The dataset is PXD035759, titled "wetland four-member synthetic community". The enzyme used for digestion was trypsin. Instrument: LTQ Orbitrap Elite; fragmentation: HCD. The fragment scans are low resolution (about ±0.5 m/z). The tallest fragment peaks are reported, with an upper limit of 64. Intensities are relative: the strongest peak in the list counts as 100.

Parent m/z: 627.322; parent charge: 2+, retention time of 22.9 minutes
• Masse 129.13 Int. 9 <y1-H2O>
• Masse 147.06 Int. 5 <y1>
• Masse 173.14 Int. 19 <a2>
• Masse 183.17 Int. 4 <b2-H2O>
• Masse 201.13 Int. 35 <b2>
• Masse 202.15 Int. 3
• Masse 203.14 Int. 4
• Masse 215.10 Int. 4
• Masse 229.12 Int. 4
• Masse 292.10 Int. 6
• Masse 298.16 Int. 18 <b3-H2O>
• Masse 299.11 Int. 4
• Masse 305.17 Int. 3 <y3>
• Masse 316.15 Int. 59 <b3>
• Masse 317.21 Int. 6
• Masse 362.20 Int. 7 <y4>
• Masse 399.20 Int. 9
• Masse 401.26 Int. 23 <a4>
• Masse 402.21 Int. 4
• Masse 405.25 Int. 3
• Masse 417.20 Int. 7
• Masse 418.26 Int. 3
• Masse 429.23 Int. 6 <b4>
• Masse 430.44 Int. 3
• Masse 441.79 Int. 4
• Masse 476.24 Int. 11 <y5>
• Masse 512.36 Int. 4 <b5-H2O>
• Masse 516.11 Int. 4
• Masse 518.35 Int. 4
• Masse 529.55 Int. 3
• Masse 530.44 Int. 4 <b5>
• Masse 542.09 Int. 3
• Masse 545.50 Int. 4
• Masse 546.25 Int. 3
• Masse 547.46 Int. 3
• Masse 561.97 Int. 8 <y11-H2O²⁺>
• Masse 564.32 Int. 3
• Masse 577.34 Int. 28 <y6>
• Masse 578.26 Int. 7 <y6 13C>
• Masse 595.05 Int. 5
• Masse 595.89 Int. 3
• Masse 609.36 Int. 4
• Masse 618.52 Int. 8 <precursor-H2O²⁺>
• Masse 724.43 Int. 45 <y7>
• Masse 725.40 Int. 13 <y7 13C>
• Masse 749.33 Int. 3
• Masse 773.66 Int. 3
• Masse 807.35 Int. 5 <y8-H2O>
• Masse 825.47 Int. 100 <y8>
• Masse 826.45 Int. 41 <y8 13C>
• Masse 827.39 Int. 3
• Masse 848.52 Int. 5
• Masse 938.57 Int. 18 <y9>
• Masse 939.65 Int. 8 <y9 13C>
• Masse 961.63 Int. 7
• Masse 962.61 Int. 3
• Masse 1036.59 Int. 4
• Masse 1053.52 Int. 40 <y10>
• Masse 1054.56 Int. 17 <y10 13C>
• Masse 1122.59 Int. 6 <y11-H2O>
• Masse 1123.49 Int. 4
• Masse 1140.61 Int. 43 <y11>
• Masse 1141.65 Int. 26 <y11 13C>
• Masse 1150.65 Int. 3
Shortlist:
1. ISDITFTNGSAK	99%
Modified residues: none | Chemical formula: C54H88N14O20 | Calculated mass: 1252.6299 Da | Explained intensity: 82% | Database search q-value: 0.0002 | Taxon: Ruminiclostridium cellulolyticum | Measured neutral mass: 1252.629 Da